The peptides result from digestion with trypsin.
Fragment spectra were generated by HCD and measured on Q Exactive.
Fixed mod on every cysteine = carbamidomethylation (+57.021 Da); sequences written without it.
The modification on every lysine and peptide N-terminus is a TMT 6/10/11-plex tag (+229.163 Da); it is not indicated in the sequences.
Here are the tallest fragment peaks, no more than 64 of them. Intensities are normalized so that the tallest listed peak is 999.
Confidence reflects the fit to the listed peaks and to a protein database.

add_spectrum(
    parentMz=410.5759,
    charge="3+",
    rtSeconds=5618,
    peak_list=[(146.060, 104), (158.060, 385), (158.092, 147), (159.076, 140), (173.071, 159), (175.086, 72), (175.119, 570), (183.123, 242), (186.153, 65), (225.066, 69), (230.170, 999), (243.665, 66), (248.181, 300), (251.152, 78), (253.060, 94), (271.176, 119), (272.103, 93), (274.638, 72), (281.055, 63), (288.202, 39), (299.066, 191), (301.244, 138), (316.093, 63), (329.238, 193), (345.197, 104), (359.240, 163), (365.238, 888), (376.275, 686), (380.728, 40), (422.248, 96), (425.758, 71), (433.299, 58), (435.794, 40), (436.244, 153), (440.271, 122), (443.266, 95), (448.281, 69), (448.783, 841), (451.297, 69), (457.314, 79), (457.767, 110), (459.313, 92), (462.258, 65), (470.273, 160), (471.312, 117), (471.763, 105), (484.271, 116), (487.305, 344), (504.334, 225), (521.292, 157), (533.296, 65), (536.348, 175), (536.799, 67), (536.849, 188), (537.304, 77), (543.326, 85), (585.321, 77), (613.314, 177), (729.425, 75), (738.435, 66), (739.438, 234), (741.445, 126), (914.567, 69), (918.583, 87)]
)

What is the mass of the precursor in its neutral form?
From (m/z − 1.00728) × 3 we get 1228.706 Da.

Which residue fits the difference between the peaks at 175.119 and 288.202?
Spacing 113.083 -> leucine or isoleucine (L/I), residue mass 113.084.

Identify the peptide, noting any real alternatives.
DRELQALR
Est. probability: 99%

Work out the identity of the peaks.
158.092 is y1-NH3 | 175.119 is y1 | 230.170 is cleaved tag | 251.152 is b2^2 | 271.176 is y2-NH3 | 288.202 is y2 | 345.197 is b1 | 359.240 is y3 | 436.244 is b5^2 | 443.266 is y7^2 | 470.273 is y4-NH3 | 471.763 is b6^2 | 484.271 is b2-NH3 | 613.314 is b3-NH3 | 729.425 is y6

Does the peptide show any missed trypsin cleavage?
The count is 1, after R2.

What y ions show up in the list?
y1, y2, y3, y6 and y7.

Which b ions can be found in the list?
b1, b2, b5 and b6.